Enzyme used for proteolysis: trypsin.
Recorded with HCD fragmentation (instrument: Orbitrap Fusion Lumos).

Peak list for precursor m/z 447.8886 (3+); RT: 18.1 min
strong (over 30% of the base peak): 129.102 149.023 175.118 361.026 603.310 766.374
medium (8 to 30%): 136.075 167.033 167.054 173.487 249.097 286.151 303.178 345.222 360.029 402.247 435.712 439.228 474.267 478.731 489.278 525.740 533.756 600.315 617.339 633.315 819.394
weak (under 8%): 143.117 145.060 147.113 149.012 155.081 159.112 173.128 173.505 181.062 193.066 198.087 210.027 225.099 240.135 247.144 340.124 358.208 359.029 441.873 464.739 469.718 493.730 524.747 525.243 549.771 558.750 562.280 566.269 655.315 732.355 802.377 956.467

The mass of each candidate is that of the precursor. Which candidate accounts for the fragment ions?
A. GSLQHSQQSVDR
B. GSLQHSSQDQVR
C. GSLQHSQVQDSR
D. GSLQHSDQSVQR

The answer is D, GSLQHSDQSVQR.

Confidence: almost certain, 99%
Assignments:
145.060 → b2
175.118 → y1
240.135 → b3-H2O
286.151 → y2-NH3
303.178 → y2
340.124 → internal-HSD
402.247 → y3
469.718 → y8-H2O++
478.731 → y8++
489.278 → y4
533.756 → y9-H2O++
600.315 → y5-NH3
617.339 → y5
732.355 → y6
802.377 → y7-NH3
819.394 → y7
956.467 → y8
Probable co-eluting peptide: KYEEVAR, 2+, precursor 447.74. Ions: y3 345.222, y4 474.267, y5 603.310, y6 766.374